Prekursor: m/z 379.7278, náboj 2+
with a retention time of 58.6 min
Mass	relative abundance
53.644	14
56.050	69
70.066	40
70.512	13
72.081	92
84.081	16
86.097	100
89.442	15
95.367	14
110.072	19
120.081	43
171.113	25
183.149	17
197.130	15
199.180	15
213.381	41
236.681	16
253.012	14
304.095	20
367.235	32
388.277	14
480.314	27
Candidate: VAVPIM[Oxidation]L
Match confidence: 90%
Modified residues: oxidation on M6
Formula: C35H63N7O9S
Calculated mass: 757.4408 Da
Error: +0.3 ppm
Matched intensity: 49%
Bonds covered: 3 of 6
Residues the ladder does not order: V1-A2, V3-P4, M6-L7
Explained peaks: immonium L/I = 86.097, immonium V = 72.081, immonium P = 70.066, b4 = 367.235, b5 = 480.314, b2 = 171.113, internal VP = 197.130

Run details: Sample from Maribacter sp. MAR_2009_72. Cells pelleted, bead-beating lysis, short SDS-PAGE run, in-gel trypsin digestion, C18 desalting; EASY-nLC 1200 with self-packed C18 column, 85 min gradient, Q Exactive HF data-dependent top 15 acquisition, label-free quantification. Recorded for this sample: strain: MAR_2009_72 (DSM 29384); material: cells; medium: HaHa_100V with 0.3 g/L casamino acids; treatment: galactose; dose: 2 g/L; time: harvest at OD600 0.25. The proteins underwent trypsin digestion. Tandem mass spectra were obtained on Q Exactive HF by means of HCD fragmentation.